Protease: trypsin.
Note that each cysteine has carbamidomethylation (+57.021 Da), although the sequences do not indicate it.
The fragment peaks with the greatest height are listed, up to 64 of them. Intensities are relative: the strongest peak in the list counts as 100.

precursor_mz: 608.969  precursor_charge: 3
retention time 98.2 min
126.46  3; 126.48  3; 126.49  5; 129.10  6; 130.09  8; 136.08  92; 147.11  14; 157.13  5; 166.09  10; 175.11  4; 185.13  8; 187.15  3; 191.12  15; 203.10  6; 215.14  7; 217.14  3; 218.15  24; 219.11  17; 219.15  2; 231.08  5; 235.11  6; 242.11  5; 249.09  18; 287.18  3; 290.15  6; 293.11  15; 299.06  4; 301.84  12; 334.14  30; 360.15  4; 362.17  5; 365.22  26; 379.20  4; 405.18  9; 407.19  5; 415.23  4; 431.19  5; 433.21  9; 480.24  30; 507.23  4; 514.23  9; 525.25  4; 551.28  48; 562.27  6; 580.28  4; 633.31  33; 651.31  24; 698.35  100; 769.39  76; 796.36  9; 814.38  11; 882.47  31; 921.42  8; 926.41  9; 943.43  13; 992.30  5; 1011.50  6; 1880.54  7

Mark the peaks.
y1 (147.11); y2 (218.15); y3 (365.22); y4 (480.24); y5 (551.28); y6 (698.35); y7 (769.39); y8 (882.47); y9 (1011.50); b2 (249.09); b3 (362.17); b4 (433.21); b5 (580.28); b6 (651.31); b7 (814.38); b8 (943.43); y1-H2O (129.10); y1-NH3 (130.09); b2-H2O (231.08); b5-H2O (562.27); b6-H2O (633.31); b7-H2O (796.36); LA-CO internal (157.13); LA internal (185.13); TL-CO internal (187.15); AF-CO internal (191.12); TL internal (215.14); AF internal (219.11); AY internal (235.11); AFA internal (290.15); YE internal (293.11); FAD internal (334.14); AFAD internal (405.18); imm Y (136.08)

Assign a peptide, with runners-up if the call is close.
M(ox)TLAFAYELAFADFAK
Match probability: 99%
Other contenders: none

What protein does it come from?
Peptide hydrolase (SMACR_01126, A0A8S8ZU21), residues 379 to 394.

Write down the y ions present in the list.
y1, y2, y3, y4, y5, y6, y7, y8 and y9.